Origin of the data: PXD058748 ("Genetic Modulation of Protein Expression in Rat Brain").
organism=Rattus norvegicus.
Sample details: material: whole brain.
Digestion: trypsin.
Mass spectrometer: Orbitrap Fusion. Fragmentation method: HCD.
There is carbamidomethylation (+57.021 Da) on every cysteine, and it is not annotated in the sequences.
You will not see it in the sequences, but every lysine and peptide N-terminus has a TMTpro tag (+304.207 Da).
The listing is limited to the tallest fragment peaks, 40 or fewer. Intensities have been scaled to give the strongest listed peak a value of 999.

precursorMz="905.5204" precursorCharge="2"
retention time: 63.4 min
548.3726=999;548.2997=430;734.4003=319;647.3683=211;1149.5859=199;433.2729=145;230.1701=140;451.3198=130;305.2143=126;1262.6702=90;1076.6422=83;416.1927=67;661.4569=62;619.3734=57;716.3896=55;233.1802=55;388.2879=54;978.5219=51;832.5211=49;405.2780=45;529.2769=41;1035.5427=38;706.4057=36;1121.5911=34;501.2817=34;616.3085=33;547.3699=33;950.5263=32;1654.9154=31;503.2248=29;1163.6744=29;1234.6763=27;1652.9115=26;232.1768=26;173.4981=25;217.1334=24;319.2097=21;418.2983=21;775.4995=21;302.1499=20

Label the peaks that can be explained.
451.3198 -> y1; 548.3726 -> y2; 661.4569 -> y3; 775.4995 -> y4; 832.5211 -> y5; 1076.6422 -> y7; 1163.6744 -> y8; 433.2729 -> b1; 548.2997 -> b2; 647.3683 -> b3; 734.4003 -> b4; 978.5219 -> b6; 1035.5427 -> b7; 1149.5859 -> b8; 1262.6702 -> b9; 716.3896 -> b4-H2O; 405.2780 -> a1; 619.3734 -> a3; 706.4057 -> a4; 950.5263 -> a6; 1121.5911 -> a8; 1234.6763 -> a9; 302.1499 -> PFG internal; 416.1927 -> PFGN internal; 529.2769 -> PFGNI internal; 305.2143 -> cleaved tag

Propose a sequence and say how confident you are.
* QDVSPFGNIPK: firm

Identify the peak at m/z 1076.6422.
The ion at m/z 1076.6422 is y7, corresponding to the last 7 residues (PFGNIPK), charge 1+.